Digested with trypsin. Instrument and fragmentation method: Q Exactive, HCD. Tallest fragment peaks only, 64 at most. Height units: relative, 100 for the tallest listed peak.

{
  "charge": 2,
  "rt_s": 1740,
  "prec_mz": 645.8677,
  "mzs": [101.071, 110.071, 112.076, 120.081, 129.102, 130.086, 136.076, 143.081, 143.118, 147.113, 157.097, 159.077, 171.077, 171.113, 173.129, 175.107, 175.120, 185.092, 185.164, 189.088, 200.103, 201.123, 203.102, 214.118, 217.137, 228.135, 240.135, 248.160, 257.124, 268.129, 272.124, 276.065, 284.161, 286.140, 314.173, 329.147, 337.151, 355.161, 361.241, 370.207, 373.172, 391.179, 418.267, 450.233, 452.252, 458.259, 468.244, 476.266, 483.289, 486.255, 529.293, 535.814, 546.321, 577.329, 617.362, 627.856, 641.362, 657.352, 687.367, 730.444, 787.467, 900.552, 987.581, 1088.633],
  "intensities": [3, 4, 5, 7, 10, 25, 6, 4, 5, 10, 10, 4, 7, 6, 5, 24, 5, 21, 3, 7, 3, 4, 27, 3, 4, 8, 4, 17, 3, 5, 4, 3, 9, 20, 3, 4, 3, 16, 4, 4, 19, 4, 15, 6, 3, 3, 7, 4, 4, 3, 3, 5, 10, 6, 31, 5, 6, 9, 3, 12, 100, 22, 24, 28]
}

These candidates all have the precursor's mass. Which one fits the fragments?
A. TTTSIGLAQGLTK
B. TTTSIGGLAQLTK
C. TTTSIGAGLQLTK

Select A (TTTSIGLAQGLTK). Matched b and y ions stand at 13 for A, 10 for B and 10 for C.

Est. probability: 99%
Fragment ions: {"imm(Q)": 101.071, "y1-H2O": 129.102, "y1-NH3": 130.086, "IG-CO internal": 143.118, "y1": 147.113, "TS-H2O internal": 171.077, "IG internal": 171.113, "SI-CO internal": 173.129, "a2": 175.107, "b2-H2O": 185.092, "TS internal": 189.088, "AQ internal": 200.103, "SI internal": 201.123, "b2": 203.102, "y2": 248.160, "AQG internal": 257.124, "b3-H2O": 286.140, "y3": 361.241, "GLAQ internal": 370.207, "b4-H2O": 373.172, "b4": 391.179, "y4": 418.267, "b5-H2O": 486.255, "y5-NH3": 529.293, "y11-H2O++": 535.814, "y5": 546.321, "y6": 617.362, "y7": 730.444, "y8": 787.467, "y9": 900.552, "y10": 987.581, "y11": 1088.633}